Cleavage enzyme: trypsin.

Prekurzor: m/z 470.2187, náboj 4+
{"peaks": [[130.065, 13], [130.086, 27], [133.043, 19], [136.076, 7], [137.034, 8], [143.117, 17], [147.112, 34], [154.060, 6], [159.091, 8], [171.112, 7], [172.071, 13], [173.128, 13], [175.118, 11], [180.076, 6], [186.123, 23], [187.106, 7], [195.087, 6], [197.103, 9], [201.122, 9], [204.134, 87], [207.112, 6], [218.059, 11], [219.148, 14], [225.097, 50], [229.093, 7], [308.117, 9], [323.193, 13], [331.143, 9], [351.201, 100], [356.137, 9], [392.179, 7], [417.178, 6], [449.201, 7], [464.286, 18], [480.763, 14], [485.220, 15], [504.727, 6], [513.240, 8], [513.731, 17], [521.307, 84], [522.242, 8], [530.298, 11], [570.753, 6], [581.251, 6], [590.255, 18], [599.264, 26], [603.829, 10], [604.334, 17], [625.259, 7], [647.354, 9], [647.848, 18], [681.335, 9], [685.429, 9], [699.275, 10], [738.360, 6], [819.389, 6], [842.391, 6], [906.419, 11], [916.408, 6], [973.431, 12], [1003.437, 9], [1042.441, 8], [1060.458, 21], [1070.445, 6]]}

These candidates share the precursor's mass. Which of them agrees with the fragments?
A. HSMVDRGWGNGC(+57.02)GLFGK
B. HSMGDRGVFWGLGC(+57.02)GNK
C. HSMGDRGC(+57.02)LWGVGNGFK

HSMVDRGWGNGC(+57.02)GLFGK, listed as A. Matches among the b and y ions: 14 for A, 3 for B and 4 for C.

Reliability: secure
Fragment ions:
130.086: y1-NH3+
133.043: imm(C(cam))
143.117: internal GL-CO
147.112: y1+
159.091: imm(W)
171.112: internal GL
172.071: internal GN
186.123: y2-H2O+
187.106: y2-NH3+
197.103: a2+
204.134: y2+
218.059: internal GC(+57.02)
225.097: b2+
229.093: internal GNG
331.143: internal C(+57.02)GL
351.201: y3+
356.137: b3+
392.179: b7++
464.286: y4+
485.220: b8++
504.727: b9-H2O++
513.731: b9++
521.307: y5+
570.753: b10++
590.255: b11-H2O++
599.264: b11++
681.335: y6+
699.275: b13-NH3++
738.360: y7+